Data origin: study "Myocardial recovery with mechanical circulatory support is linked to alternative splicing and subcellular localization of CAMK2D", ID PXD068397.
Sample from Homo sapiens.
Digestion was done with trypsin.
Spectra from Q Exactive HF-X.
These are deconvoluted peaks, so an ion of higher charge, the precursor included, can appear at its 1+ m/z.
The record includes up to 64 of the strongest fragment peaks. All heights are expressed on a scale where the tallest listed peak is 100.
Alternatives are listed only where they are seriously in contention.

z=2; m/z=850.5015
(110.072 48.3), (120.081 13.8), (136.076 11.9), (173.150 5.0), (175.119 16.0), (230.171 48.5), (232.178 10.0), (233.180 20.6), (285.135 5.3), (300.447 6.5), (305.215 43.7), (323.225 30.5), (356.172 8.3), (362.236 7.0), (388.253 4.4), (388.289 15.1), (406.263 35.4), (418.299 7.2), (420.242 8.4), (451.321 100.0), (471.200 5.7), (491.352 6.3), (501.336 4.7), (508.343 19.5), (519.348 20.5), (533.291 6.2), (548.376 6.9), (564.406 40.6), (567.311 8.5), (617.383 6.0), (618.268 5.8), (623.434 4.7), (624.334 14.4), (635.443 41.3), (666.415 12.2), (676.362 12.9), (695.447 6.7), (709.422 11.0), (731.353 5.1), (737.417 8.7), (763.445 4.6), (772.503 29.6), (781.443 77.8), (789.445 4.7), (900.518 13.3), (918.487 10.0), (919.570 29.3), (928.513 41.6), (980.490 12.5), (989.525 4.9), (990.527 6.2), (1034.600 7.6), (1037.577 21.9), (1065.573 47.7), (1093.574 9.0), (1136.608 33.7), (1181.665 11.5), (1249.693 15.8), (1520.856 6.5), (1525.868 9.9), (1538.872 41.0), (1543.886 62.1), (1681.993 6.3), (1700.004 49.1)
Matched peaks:
- y(1) +K[TMTpro], 451.32
- y(2) +I, 564.41
- y(3) +A, 635.44
- y(4) +H, 772.50
- y(5) +F, 919.57
- y(6) +D, 1034.60
- y(7) +F, 1181.67
- b(1) +[TMTpro]-T, 406.26
- b(2) +I, 519.35
- b(3) +F, 666.42
- b(4) +D, 781.44
- b(5) +F, 928.51
- b(6) +H, 1065.57
- b(6)(2+), 533.29
- b(7) +A, 1136.61
- b(8) +I, 1249.69
- b(2)-H2O, 501.34
- a(2), 491.35
- a(5), 900.52
- a(6), 1037.58
- p, 1700.00
- int. FH, 285.14
- int. FHA, 356.17
- int. DFHA, 471.20
- immonium H, 110.07
- immonium F, 120.08
- intact tag, 305.22
Possible peptides:
1. [TMTpro]-TIFDFHAIK[TMTpro] (0.99)
PTMs: a TMTpro tag on the N-terminus and a TMTpro tag on K9
Theoretical neutral mass: 1698.9954 Da
Intensity explained: 62%
Bonds covered: 8 of 8
Species: Homo sapiens
Precursor neutral mass: 1698.988 Da